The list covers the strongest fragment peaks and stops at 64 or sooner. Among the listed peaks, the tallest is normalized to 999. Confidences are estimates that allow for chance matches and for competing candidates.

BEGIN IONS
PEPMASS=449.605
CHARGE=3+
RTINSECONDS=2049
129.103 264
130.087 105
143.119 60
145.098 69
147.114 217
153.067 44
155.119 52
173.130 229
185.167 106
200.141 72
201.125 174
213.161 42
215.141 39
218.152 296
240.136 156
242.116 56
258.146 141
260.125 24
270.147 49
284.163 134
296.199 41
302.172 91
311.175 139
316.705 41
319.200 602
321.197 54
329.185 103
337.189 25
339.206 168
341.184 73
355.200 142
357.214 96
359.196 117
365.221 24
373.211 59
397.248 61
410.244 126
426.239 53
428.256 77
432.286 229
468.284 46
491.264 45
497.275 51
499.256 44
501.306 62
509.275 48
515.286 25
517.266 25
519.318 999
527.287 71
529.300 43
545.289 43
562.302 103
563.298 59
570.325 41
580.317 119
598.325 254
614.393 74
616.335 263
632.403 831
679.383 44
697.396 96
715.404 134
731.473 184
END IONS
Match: EKVSTAVLSITAK
Reliability: almost certain, 99%
Modified residues: none
Chemical formula: C59H107N15O20
Theoretical neutral mass: 1345.7817 Da
Backbone bonds with an ion: 9 of 12
Protein match: 26S proteasome non-ATPase regulatory subunit 1 (PSMD1, Q99460)
Protein positions: 826-838
Protein's organism: Homo sapiens
Residues whose order the peaks leave open: E1-K2, S4-A6
Fragment matches:
y(5): 519.32
y(6): 632.40
y(3): 319.20
y(2): 218.15
y(1)-H2O: 129.10
b(6): 616.34
b(6)-H2O: 598.33
y(4): 432.29
y(1): 147.11
y(7): 731.47
y(2)-NH3: 201.13
b(3)-H2O: 339.21
b(2)-H2O: 240.14
b(2): 258.15
b(7): 715.40
int(VSTA): 359.20
int(VL-CO): 185.17
y(1)-NH3: 130.09
b(3): 357.21
b(7)-H2O: 697.40
y(3)-NH3: 302.17
y(6)-H2O: 614.39
y(2)-H2O: 200.14
b(5)-H2O: 527.29
y(5)-H2O: 501.31
int(SITA): 373.21
int(STA-H2O): 242.12
b(4)-H2O: 426.24
int(VL): 213.16
y(6)²⁺: 316.71
int(IT): 215.14
int(STA): 260.13

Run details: The sample was taken from Homo sapiens. The digesting enzyme was trypsin. Which fragmentation method? HCD.